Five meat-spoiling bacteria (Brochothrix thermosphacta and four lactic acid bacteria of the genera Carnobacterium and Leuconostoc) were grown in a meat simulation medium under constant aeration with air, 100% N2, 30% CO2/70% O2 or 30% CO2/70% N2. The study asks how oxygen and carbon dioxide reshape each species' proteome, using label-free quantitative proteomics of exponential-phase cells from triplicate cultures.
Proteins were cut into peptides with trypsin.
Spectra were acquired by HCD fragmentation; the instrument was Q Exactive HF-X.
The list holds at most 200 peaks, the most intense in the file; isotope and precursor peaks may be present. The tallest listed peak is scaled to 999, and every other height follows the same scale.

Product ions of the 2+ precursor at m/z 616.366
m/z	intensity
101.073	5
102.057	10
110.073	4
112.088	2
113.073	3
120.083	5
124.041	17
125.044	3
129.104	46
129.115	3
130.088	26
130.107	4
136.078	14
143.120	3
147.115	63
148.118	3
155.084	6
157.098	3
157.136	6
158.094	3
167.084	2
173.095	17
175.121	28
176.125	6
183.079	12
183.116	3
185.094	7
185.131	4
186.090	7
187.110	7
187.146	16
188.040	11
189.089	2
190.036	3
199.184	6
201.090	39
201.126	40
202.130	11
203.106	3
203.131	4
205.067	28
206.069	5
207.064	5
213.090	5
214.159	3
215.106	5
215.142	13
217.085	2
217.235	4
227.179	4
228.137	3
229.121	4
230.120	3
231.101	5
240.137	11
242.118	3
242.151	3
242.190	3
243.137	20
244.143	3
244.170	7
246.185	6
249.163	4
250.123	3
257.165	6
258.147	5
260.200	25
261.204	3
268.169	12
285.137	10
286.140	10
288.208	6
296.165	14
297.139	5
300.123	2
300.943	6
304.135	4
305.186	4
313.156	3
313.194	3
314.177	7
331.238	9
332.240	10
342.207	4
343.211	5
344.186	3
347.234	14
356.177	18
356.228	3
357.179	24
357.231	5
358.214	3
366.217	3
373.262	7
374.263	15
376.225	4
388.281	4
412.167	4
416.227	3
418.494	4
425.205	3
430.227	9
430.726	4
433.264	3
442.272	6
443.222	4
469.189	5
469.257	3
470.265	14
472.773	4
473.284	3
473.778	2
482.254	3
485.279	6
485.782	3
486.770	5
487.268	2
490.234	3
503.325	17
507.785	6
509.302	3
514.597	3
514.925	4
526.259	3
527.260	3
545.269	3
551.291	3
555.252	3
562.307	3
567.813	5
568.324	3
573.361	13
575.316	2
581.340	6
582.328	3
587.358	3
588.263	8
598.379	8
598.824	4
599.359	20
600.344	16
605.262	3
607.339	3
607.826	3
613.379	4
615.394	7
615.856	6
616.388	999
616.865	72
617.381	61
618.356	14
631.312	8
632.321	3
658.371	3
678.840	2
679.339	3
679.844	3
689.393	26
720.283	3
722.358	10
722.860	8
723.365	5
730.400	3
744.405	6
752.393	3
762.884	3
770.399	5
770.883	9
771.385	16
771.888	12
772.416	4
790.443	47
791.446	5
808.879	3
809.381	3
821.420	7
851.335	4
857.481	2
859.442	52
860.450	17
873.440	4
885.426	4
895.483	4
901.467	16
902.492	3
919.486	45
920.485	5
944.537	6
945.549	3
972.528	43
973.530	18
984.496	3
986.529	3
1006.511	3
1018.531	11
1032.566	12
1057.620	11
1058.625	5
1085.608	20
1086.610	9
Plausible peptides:
- IYREPAEIIK - good, 90%
Elemental formula: C57H94N14O16
Theoretical neutral mass: 1230.6972 Da
Observed mass: 1230.717 Da
Order not shown by the fragments: I1-R3
Peak annotations:
- imm. E, 102.06
- imm. R-NH3, 112.09
- y1-H2O, 129.10
- imm. R, 129.12
- y1-NH3, 130.09
- y1-H2O 13C, 130.11
- imm. Y, 136.08
- y1, 147.12
- y1 13C, 148.12
- y2-H2O, 242.19
- a2, 249.16
- y2, 260.20
- y2 13C, 261.20
- b7++, 430.23
- b7++ 13C, 430.73
- b3, 433.26
- b8++, 486.77
- b8++ 13C, 487.27
- b4, 562.31
- y5, 573.36
- b6, 730.40
- b7, 859.44
- b7 13C, 860.45
- a8, 944.54
- b8, 972.53
- b8 13C, 973.53
- a9, 1057.62
- a9 13C, 1058.63
- b9, 1085.61
- b9 13C, 1086.61
Another precursor seems to contribute: EAIETADGVTVK, charge 2, m/z 616.83; its peaks: b2 201.09, y2 246.19, b3 314.18, y3 347.23, b4 443.22, y5 503.33, y6 618.36, y7 689.39, y8 790.44, y9 919.49, y10 1032.57